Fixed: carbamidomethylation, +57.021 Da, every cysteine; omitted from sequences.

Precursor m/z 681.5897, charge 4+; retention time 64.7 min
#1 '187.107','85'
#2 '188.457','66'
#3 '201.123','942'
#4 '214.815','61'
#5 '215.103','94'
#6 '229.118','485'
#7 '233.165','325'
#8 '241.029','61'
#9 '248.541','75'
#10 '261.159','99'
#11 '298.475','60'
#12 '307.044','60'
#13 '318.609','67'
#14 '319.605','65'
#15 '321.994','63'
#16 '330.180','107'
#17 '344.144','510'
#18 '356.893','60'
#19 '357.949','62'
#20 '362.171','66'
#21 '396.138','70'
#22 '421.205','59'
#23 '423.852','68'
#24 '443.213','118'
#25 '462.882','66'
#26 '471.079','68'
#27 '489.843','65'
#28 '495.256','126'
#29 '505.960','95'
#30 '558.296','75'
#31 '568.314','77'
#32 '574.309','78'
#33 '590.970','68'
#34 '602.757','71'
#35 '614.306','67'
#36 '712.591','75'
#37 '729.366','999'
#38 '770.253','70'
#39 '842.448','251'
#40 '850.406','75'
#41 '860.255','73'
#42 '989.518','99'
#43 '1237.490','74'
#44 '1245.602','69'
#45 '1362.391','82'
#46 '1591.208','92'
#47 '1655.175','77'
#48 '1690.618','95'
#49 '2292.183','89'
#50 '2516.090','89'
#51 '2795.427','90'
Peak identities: 495.256 [y(4)]; 729.366 [y(6) +PH]; 842.448 [y(7) +L]; 989.518 [y(8) +F]; 229.118 [b(2) +DL]; 344.144 [b(3) +D]; 443.213 [b(4) +V]; 1245.602 [b(22)^2]; 330.180 [y(3)-H2O]; 614.306 [y(5)-H2O]; 201.123 [a(2)]; 187.107 [internal SV]; 215.103 [internal DV]; 233.165 [internal FL-CO]; 261.159 [internal FL]; 362.171 [internal DVF]
Proposed peptide: DLDVFLSVVDM[+15.9949]NEGALFLPHFNSK (0.90)
PTMs: oxidation on M11
Molecular formula: C124H187N29O38S
Theoretical neutral mass: 2722.3313 Da
Matched intensity: 64%
Backbone bonds with an ion: 8 of 23
Measured neutral mass: 2722.330 Da
Residues the ladder does not order: D1-L2, F5-L16, P19-H20, F21-N22, S23-K24

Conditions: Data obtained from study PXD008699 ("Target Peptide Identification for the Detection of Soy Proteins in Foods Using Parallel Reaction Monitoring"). Origin (species): Glycine max. Soy ingredients extracted in 50 mM Tris-HCl pH 8.6 with 6 M urea, 20 mM DTT, 1% PVPP; in-solution trypsin digestion, C18 spin column cleanup; LC-MS/MS top 10 data-dependent acquisition on Q Exactive Plus Orbitrap. Proteins were subjected to digestion with trypsin. These are HCD spectra.